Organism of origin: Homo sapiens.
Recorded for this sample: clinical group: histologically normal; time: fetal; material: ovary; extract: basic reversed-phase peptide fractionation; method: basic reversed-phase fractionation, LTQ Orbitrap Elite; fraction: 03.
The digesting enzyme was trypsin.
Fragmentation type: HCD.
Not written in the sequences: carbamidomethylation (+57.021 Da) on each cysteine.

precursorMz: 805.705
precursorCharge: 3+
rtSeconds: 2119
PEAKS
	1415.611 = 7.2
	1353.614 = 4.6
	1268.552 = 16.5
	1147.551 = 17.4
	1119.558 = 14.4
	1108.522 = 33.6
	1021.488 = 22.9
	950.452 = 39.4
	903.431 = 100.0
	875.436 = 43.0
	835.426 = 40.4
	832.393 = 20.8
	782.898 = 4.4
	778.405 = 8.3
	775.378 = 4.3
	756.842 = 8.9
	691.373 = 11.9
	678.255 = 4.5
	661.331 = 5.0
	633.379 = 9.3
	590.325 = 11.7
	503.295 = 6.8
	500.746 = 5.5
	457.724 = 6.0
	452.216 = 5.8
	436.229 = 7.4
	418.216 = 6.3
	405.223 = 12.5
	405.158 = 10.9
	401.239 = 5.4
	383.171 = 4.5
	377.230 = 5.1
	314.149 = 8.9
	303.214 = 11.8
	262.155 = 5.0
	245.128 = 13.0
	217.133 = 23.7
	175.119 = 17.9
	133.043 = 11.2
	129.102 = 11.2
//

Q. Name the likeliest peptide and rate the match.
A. FRVEEGGGAPFCSADGSTSAEKR 99%

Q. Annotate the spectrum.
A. 175.12 = y1, 303.21 = y2, 503.30 = y4, 590.33 = y5, 691.37 = y6, 778.41 = y7, 835.43 = y8, 418.22 = y8++, 950.45 = y9, 1021.49 = y10, 1108.52 = y11, 1268.55 = y12, 1415.61 = y13, 756.84 = y14++, 661.33 = b5, 775.38 = b7, 832.39 = b8, 903.43 = b9, 452.22 = b9++, 500.75 = b10++, 1147.55 = b11, 875.44 = a9, 1119.56 = a11, 217.13 = internal PF-CO, 245.13 = internal PF, 405.16 = internal PFC, 678.26 = internal PFCSAD, 133.04 = immonium C(cam)

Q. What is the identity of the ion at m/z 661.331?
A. The signal at m/z 661.331 corresponds to b5, namely the first 5 residues (FRVEE), charge 1+.

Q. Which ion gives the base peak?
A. m/z 903.431: b9, the first 9 residues (FRVEEGGGA), charge 1+.

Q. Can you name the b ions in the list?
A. b5, b7, b8, b9, b10 and b11.

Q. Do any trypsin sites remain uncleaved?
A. 2; cleavage was missed after R2 and K22.